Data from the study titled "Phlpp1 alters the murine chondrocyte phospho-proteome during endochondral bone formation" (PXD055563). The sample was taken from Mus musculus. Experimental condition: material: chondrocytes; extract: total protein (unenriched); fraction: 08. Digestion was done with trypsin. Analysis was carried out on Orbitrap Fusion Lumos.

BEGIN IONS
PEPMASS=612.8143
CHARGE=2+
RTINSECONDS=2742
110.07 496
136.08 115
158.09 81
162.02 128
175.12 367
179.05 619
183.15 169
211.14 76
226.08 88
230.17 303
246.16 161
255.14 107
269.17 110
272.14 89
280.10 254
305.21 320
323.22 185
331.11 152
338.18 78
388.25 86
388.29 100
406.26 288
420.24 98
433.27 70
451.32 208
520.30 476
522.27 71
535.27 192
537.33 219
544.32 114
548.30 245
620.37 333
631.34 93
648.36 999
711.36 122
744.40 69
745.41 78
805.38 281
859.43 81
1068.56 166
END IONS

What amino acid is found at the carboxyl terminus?
C (cysteine).

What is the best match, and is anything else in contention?
[TMTpro]-TNQPLSTC[Carbamidomethyl], probability 0.98

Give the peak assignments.
648.36: b3, 179.05: y1, 520.30: b2, 620.37: a3, 305.21: whole tag, 406.26: b1, 280.10: y2, 631.34: b3-NH3, 745.41: b4

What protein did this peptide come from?
Histidine--tRNA ligase, cytoplasmic (Hars1, Q61035), residues 502 to 509.

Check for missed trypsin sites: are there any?
None present.